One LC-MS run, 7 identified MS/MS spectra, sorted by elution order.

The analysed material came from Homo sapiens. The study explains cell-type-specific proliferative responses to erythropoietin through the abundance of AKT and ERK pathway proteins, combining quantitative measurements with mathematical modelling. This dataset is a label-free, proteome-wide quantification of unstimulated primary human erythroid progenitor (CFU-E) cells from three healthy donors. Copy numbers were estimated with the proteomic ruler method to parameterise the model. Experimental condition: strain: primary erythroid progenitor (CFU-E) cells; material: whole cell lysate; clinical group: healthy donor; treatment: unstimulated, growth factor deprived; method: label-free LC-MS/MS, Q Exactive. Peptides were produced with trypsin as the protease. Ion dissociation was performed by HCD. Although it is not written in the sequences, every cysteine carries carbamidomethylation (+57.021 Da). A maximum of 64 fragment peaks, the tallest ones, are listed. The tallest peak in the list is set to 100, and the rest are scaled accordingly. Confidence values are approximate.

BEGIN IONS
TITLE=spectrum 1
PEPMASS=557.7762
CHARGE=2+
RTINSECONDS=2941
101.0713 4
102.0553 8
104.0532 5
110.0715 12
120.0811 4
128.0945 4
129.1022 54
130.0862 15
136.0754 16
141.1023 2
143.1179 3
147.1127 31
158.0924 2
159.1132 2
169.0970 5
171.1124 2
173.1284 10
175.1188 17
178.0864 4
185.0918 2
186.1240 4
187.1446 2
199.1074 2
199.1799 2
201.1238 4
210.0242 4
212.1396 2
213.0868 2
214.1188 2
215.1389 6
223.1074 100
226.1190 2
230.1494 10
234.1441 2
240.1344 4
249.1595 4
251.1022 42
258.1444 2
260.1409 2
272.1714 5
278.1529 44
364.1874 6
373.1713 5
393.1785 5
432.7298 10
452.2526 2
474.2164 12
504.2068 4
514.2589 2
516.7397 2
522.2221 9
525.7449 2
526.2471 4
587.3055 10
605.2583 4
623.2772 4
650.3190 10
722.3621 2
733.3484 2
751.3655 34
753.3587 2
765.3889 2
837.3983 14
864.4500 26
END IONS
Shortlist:
* SYITKEDMK [very strong, 99%]
Error: +0.2 ppm
Fragment assignments: 102.0553 [E immonium] | 104.0532 [M immonium] | 129.1022 [y1-H2O] | 130.0862 [y1-NH3] | 136.0754 [Y immonium] | 147.1127 [y1] | 187.1446 [internal IT-CO] | 212.1396 [internal TK-H2O] | 215.1389 [internal IT] | 223.1074 [a2] | 230.1494 [internal TK] | 240.1344 [internal KE-H2O] | 251.1022 [b2] | 258.1444 [internal KE] | 260.1409 [y2-H2O] | 278.1529 [y2] | 364.1874 [b3] | 373.1713 [internal KED] | 393.1785 [y3] | 432.7298 [y7++] | 474.2164 [internal TKED] | 504.2068 [y4-H2O] | 514.2589 [y8++] | 522.2221 [y4] | 650.3190 [y5] | 733.3484 [y6-H2O] | 751.3655 [y6] | 837.3983 [b7] | 864.4500 [y7]

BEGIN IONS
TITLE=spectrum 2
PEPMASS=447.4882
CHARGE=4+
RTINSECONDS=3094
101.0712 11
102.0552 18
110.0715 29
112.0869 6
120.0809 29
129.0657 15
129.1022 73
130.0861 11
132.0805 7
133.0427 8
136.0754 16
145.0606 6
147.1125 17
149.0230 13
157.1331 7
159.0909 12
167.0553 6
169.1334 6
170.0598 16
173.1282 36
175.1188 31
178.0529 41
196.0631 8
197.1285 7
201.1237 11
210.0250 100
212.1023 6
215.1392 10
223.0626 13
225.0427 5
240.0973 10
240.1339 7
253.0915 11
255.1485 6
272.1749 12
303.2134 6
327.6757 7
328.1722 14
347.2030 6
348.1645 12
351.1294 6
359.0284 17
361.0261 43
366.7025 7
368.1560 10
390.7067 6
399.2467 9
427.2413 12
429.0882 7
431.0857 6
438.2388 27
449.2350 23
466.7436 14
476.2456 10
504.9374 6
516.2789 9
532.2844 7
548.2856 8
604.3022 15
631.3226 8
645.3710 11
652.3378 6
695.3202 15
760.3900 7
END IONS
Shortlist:
* EQQLKEVAEKQEATR [strong, 90%]
Error: +0.9 ppm
Fragment assignments: 101.0712 [Q immonium] | 102.0552 [a1] | 112.0869 [R-NH3 immonium] | 175.1188 [y1] | 240.0973 [b2-H2O] | 347.2030 [y3] | 366.7025 [y6++] | 368.1560 [b3-H2O] | 466.7436 [y8++] | 476.2456 [y4] | 516.2789 [y9++] | 604.3022 [y5]

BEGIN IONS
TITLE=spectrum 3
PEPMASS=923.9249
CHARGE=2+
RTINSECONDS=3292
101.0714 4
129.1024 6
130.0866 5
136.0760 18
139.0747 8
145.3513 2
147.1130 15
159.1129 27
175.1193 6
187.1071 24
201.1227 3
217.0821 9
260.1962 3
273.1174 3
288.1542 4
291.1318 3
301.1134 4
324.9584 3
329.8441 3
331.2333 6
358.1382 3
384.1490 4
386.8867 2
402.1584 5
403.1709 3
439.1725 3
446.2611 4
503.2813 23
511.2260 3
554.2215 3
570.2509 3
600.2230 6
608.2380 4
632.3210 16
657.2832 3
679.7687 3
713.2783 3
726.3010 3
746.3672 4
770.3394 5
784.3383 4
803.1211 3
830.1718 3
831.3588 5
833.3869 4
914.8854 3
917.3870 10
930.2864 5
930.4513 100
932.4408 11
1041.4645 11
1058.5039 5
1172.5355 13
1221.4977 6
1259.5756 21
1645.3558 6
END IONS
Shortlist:
* SVTN[Deamidated]GQSNQPSNEGDAIK [strong, 90%]
* SVTNGQ[Deamidated]SNQPSNEGDAIK [very weak, 5%]
Localization is not certain.
Error: +0.6 ppm
Fragment assignments for the leading candidate: 101.0714 [Q immonium] | 129.1024 [y1-H2O] | 130.0866 [y1-NH3] | 147.1130 [y1] | 159.1129 [a2] | 187.1071 [b2] | 201.1227 [internal VT] | 217.0821 [internal TN[Deamidated]] | 260.1962 [y2] | 273.1174 [internal GQS] | 288.1542 [b3] | 301.1134 [internal N[Deamidated]GQ] | 331.2333 [y3] | 402.1584 [internal TN[Deamidated]GQ] | 446.2611 [y4] | 503.2813 [y5] | 570.2509 [b6-H2O] | 600.2230 [internal PSNEGD] | 632.3210 [y6] | 657.2832 [b7-H2O] | 746.3672 [y7] | 833.3869 [y8] | 917.3870 [b9] | 930.4513 [y9] | 1041.4645 [y10-NH3] | 1058.5039 [y10] | 1172.5355 [y11] | 1259.5756 [y12]

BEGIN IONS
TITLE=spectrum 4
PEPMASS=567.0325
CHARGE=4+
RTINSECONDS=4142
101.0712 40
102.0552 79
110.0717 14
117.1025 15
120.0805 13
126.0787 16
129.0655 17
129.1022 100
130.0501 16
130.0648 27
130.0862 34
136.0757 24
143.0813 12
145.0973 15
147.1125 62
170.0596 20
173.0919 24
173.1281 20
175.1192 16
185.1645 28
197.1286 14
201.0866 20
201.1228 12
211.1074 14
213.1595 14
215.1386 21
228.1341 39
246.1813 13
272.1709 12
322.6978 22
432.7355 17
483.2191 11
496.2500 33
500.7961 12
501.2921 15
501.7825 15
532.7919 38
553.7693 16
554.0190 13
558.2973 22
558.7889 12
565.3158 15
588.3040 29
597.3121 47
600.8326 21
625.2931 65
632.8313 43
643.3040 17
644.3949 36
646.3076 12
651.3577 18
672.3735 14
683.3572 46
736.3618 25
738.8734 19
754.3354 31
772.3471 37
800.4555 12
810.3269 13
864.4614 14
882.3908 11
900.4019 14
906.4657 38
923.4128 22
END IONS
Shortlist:
* ELRDEEQTAESIKNQM[Oxidation]TVK [very strong, 99%]
Error: +2.4 ppm
Fragment assignments: 101.0712 [Q immonium] | 102.0552 [a1] | 129.1022 [y1-H2O] | 130.0862 [y1-NH3] | 145.0973 [internal TA-CO] | 147.1125 [y1] | 173.0919 [internal TA] | 173.1281 [internal SI-CO] | 201.0866 [internal AE] | 201.1228 [internal SI] | 215.1386 [a2] | 246.1813 [y2] | 432.7355 [y7++] | 496.2500 [b4-H2O] | 500.7961 [y9-CH4SO++] | 532.7919 [y9++] | 565.3158 [y10-CH4SO++] | 588.3040 [y10-H2O++] | 597.3121 [y10++] | 600.8326 [y11-CH4SO++] | 625.2931 [b5-H2O] | 632.8313 [y11++] | 643.3040 [b5] | 651.3577 [y12-CH4SO++] | 683.3572 [y12++] | 736.3618 [y6] | 738.8734 [y13-NH3++] | 754.3354 [b6-H2O] | 772.3471 [b6] | 864.4614 [y7] | 882.3908 [b7-H2O] | 900.4019 [b7]

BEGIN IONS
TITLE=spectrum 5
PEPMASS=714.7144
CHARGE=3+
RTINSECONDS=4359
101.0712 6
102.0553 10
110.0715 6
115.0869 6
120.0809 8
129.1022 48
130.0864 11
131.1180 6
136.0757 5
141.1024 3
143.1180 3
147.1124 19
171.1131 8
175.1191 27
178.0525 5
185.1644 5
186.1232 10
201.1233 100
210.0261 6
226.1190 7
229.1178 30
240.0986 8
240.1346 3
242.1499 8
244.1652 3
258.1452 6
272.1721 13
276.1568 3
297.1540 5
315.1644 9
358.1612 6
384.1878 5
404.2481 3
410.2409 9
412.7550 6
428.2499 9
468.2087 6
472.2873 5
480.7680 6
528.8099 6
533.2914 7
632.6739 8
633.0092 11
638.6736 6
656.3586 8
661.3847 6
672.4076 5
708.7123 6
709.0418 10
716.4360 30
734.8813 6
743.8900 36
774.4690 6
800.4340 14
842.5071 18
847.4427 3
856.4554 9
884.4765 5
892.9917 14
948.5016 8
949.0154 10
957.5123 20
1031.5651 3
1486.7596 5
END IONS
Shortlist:
* DIEGKLPQTEQELKEKEK [very strong, 99%]
Error: -0.1 ppm
Fragment assignments: 101.0712 [Q immonium] | 102.0553 [E immonium] | 129.1022 [y1-H2O] | 130.0864 [y1-NH3] | 147.1124 [y1] | 186.1232 [internal GK] | 201.1233 [a2] | 226.1190 [internal PQ] | 229.1178 [b2] | 258.1452 [y2-H2O] | 276.1568 [y2] | 297.1540 [internal EGK-H2O] | 315.1644 [internal EGK] | 358.1612 [b3] | 404.2481 [y3] | 428.2499 [internal IEGK] | 533.2914 [y4] | 638.6736 [y16+++] | 656.3586 [b6] | 661.3847 [y5] | 708.7123 [p-H2O+++] | 709.0418 [p-NH3+++] | 734.8813 [y12-H2O++] | 743.8900 [y12++] | 774.4690 [y6] | 800.4340 [y13++] | 884.4765 [y15-NH3++] | 892.9917 [y15++] | 948.5016 [y16-H2O++] | 957.5123 [y16++] | 1031.5651 [y8] | 1486.7596 [y12]

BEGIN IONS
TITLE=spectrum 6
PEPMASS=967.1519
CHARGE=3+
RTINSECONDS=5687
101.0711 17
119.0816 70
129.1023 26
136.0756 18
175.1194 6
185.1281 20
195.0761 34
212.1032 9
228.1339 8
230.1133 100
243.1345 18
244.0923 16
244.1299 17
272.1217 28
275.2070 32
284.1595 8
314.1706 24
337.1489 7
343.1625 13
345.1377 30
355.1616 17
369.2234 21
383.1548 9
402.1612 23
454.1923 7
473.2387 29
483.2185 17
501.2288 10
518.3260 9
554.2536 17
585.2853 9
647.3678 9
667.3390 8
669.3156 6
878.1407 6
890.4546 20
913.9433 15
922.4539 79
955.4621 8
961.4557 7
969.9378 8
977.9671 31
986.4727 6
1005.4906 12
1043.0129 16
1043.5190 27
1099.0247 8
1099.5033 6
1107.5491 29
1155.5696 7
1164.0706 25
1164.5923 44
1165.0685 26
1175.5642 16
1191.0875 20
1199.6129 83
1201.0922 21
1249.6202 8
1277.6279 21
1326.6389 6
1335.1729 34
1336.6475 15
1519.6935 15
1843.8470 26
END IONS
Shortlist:
* TQDGVALEIQPLNSQEGIDNEEKDKK as its M+1 isotope [strong, 90%]
Fragment assignments: 101.0711 [Q immonium] | 129.1023 [y1-H2O] | 185.1281 [internal AL] | 212.1032 [b2-H2O] | 228.1339 [internal LN] | 230.1133 [b2] | 243.1345 [internal LE] | 244.0923 [internal QD] | 244.1299 [internal KD] | 272.1217 [internal DGV] | 275.2070 [y2] | 314.1706 [internal ALE] | 343.1625 [internal IDN] | 345.1377 [b3] | 402.1612 [b4] | 483.2185 [b5-H2O] | 501.2288 [b5] | 518.3260 [y4] | 554.2536 [b6-H2O] | 647.3678 [y5] | 667.3390 [b7-H2O] | 669.3156 [internal PLNSQE] | 890.4546 [y7] | 913.9433 [y16-NH3++] | 922.4539 [y16++] | 977.9671 [y17-NH3++] | 986.4727 [y17++] | 1005.4906 [y8] | 1043.0129 [y18++] | 1043.5190 [y18++ isotope] | 1099.0247 [y19-NH3++] | 1107.5491 [y19++] | 1155.5696 [y20-NH3++] | 1164.0706 [y20++] | 1191.0875 [y21-NH3++] | 1199.6129 [y21++] | 1277.6279 [y23++] | 1326.6389 [y24-NH3++] | 1335.1729 [y24++] | 1519.6935 [y13]

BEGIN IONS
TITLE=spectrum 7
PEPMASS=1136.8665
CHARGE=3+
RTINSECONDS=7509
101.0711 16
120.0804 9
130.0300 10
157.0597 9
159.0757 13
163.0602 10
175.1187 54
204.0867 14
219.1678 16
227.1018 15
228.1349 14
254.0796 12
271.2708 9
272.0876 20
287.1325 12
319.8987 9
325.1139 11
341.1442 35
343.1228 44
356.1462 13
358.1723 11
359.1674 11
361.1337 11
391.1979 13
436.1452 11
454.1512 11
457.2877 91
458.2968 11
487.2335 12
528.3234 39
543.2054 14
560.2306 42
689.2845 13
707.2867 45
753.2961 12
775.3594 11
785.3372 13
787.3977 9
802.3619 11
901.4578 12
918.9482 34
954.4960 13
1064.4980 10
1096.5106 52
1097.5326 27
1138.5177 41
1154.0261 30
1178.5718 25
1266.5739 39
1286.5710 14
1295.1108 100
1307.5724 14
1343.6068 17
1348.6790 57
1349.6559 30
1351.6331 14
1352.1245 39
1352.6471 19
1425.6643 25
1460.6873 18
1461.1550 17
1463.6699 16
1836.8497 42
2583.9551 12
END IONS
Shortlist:
* N[Deamidated]SSAQAFLGPENPEEPYLDGINYNCVAPGKR [strong, 90%]
Error: +1.4 ppm
Fragment assignments: 101.0711 [Q immonium] | 120.0804 [F immonium] | 159.0757 [internal SA] | 175.1187 [y1] | 227.1018 [internal PE] | 228.1349 [internal IN] | 272.0876 [b3-H2O] | 287.1325 [internal SAQ] | 341.1442 [internal PEN] | 343.1228 [b4-H2O] | 356.1462 [internal PEE] | 358.1723 [internal SAQA] | 361.1337 [b4] | 391.1979 [internal INY] | 457.2877 [y4] | 528.3234 [y5] | 543.2054 [b6-NH3] | 560.2306 [b6] | 689.2845 [b7-H2O] | 707.2867 [b7] | 802.3619 [b8-H2O] | 901.4578 [y8] | 918.9482 [y16++] | 1096.5106 [y19++] | 1178.5718 [y10] | 1266.5739 [y22++] | 1286.5710 [y23-NH3++] | 1295.1108 [y23++] | 1348.6790 [y12] | 1351.6331 [y24++] | 1352.1245 [y24++ isotope] | 1460.6873 [y26++]